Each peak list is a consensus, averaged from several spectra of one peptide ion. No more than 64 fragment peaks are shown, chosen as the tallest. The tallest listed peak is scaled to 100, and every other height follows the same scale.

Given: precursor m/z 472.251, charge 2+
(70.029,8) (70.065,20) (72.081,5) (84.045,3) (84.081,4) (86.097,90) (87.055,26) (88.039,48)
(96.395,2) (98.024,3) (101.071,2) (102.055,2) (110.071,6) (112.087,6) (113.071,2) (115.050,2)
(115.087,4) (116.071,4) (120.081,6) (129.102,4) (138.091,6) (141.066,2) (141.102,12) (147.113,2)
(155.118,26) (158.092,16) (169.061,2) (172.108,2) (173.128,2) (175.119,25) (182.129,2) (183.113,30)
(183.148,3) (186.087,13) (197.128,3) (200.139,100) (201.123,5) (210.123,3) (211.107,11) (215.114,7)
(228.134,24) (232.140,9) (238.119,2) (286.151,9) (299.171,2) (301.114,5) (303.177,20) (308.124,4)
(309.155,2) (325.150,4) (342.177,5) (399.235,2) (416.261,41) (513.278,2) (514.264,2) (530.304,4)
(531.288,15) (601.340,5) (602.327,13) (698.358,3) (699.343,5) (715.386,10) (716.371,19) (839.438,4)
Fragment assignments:
mz,ion
175.119,y1 +R
232.140,y2 +G
303.177,y3 +A
416.261,y4 +I
531.288,y5 +N[Deamidated]
602.327,y6 +A
716.371,y7 +N
228.134,b2 +NL
342.177,b3 +N
158.092,y1-NH3
215.114,y2-NH3
286.151,y3-NH3
399.235,y4-NH3
514.264,y5-NH3
699.343,y7-NH3
210.123,b2-H2O
211.107,b2-NH3
325.150,b3-NH3
87.055,a1
200.139,a2
186.087,int. NA
299.171,int. LNA
301.114,int. NAN[Deamidated]
86.097,imm. L/I
112.087,imm. R-NH3
Suggested sequence: NLNAN[Deamidated]IAGR
How sure: very strong, 99%
Modifications: deamidation on N5
Formula: C38H66N14O14
Calculated mass: 942.4883 Da
Explained intensity: 64%
Backbone bonds with an ion: 7 of 8

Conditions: Taxonomy: Escherichia coli. Fragmentation technique: HCD.